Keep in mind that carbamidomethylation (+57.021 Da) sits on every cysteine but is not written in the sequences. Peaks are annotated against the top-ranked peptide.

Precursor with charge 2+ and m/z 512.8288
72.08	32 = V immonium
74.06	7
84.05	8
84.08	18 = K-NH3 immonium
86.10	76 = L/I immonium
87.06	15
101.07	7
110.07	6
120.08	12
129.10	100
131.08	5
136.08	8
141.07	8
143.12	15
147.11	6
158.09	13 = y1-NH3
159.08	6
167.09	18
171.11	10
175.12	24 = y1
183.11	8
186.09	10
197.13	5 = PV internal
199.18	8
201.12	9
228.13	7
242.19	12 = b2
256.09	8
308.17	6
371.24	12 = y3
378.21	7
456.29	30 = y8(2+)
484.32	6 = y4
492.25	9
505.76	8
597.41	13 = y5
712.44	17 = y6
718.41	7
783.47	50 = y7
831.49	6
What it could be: {"IKADLIPVR": "99%"}
Monoisotopic mass: 1023.6441 Da | Backbone bonds with an ion: 7 of 8 | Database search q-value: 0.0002 | Measured neutral mass: 1023.643 Da | Order not fixed by the main ion series: P7-V8

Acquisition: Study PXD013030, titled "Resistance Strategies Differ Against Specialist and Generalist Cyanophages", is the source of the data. Conditions of this sample: organism: Synechococcus; treatment: uninfected. For digestion, trypsin was used. The peptide ions were fragmented by HCD; the mass spectrometer was Q Exactive.